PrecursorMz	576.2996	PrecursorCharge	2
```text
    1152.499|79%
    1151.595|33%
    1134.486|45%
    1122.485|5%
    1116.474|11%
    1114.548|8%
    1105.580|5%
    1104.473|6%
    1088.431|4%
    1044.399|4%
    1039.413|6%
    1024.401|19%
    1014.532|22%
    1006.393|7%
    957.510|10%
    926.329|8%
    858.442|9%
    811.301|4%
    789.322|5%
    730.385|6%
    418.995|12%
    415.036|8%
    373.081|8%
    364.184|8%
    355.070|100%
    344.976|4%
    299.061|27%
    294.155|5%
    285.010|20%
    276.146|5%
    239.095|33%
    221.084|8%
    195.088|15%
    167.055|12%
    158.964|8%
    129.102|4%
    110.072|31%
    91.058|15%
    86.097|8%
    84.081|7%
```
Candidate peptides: no confident match
Observed mass: 1150.585 Da

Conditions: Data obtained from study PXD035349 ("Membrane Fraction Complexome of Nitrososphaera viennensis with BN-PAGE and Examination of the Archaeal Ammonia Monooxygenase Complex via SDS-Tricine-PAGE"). Organism of origin: Nitrososphaera viennensis EN76. Sample details: strain: EN76; material: membrane fraction; medium: freshwater medium with ammonium chloride and pyruvate; setting: continuous bioreactor culture; extract: n-dodecyl-beta-D-maltoside solubilised membrane proteins, gel bands. Cleavage enzyme: trypsin. MS/MS acquired on Q Exactive HF. Multiply charged fragments may be listed at their singly charged m/z, since the data were charge-deconvoluted.